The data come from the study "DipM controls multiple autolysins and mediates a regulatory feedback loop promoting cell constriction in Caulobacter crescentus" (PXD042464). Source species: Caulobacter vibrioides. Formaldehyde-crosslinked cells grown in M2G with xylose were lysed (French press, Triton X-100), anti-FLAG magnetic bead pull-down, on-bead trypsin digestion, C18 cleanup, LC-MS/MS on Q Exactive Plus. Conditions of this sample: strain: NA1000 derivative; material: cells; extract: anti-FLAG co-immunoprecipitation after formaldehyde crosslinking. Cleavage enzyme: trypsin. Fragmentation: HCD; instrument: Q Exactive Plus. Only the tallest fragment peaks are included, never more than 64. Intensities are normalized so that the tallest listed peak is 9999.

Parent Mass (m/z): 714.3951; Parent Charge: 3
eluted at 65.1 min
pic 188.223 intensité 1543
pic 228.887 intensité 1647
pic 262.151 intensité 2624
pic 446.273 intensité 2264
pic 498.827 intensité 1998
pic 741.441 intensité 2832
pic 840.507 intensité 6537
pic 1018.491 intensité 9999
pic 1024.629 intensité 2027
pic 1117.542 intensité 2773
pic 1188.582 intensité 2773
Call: RLPIGFGVLAVDEEAQALSR (very likely, 90%)
Mods: none
Error: -0.3 ppm
Explained intensity: 59%
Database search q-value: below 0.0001
From protein: 6,7-dimethyl-8-ribityllumazine synthase 2 (ribH2, Q9A8J4)
Location: 104-123
Precursor neutral mass: 2140.163 Da
Residues whose order the peaks leave open: R1-G7, V11-Q16, A17-L18, S19-R20
Labelled peaks: [(262.151, "y2+"), (446.273, "y4+"), (741.441, "b7+"), (840.507, "b8+"), (1024.629, "b10+"), (1117.542, "y10+"), (1188.582, "y11+")]